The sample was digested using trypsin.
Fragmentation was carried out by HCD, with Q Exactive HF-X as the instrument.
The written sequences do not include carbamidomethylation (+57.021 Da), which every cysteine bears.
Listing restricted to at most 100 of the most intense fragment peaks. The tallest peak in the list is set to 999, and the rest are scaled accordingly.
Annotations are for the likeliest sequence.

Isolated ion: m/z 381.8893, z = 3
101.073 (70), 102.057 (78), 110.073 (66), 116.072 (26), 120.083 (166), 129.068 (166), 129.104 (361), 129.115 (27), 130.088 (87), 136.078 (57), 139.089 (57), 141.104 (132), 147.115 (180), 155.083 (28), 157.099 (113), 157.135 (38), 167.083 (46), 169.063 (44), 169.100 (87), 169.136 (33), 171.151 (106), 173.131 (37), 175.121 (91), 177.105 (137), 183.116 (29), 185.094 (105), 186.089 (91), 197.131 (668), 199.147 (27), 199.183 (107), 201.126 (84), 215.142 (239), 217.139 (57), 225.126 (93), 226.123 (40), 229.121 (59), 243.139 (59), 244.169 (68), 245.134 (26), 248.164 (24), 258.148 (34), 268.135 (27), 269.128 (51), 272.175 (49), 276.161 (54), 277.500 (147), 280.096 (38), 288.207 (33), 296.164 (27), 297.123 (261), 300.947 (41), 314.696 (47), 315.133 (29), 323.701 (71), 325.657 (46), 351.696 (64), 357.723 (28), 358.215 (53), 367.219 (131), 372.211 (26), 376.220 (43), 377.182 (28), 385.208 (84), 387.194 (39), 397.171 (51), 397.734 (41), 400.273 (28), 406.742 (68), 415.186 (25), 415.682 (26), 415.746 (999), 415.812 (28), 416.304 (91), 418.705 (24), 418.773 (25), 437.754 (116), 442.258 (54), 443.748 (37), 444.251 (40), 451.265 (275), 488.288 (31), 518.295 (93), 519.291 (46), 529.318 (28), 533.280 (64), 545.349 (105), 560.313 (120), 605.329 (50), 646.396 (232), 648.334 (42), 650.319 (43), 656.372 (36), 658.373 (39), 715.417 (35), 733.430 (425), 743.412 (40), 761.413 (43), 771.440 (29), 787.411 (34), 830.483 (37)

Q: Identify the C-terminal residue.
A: The residue is lysine (K).

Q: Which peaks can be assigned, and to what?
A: 415.746 y7++ | 733.430 y6+ | 129.104 y1-H2O+ | 451.265 y8++ | 215.142 a2+ | 646.396 y5+ | 147.115 y1+ | 277.500 y7+++ | 367.219 y6++ | 545.349 y4+ | 225.126 b2-H2O+ | 416.304 y3+ | 130.088 y1-NH3+ | 102.057 a1+ | 323.701 y5++ | 406.742 y7-H2O++ | 243.139 b2+ | 442.258 y8-H2O++ | 358.215 y6-H2O++ | 314.696 y5-H2O++ | 830.483 y7+ | 715.417 y6-H2O+ | 296.164 b3-H2O+ | 129.115 imm(R) | 415.186 internal-PSTE

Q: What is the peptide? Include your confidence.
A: EIAPSTELRK
Reliability: confident, 99%
Other candidates: none